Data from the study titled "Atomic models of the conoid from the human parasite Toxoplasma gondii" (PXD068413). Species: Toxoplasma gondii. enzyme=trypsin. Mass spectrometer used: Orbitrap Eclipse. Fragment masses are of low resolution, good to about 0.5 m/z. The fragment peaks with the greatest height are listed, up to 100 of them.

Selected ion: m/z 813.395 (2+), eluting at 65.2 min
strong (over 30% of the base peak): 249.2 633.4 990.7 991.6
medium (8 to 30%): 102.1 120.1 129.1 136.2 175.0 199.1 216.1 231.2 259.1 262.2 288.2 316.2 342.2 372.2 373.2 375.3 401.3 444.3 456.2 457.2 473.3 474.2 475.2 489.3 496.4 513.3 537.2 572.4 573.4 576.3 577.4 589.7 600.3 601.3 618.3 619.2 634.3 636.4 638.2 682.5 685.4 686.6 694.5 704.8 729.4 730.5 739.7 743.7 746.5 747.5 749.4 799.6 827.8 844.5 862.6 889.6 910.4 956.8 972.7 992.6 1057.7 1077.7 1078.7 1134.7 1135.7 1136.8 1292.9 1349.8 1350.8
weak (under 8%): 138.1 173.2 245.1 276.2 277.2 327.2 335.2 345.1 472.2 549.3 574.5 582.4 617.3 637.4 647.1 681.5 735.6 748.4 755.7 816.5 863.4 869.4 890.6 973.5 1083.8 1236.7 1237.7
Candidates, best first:
#1 EFGGTGSPFLGSNIDK	99%
PTMs: none; Formula: C72H108N18O25; Share of listed intensity explained: 49%; Cleavages seen: 11 of 15; Taxon: Toxoplasma gondii
Fragment ions:
a1	102.1
immonium F	120.1
y1-H2O	129.1
y2-NH3	245.1
a2	249.2
b2-H2O	259.1
y2	262.2
b2	277.2
b3-H2O	316.2
b4-H2O	373.2
y3	375.3
y4-NH3	472.2
b5-H2O	474.2
b5-H2O iso1	475.2
y4	489.3
b6	549.3
y5	576.3
y5 iso1	577.4
b7-H2O	618.3
b7-H2O iso1	619.2
y6	633.4
y6 iso1	634.3
b7	636.4
y13²⁺	647.1
y7-NH3	729.4
y7	746.5
y9-NH3	973.5
y9	990.7
y9 iso1	991.6
y10	1077.7
y11	1134.7
y11 iso1	1135.7
y14	1349.8
y14 iso1	1350.8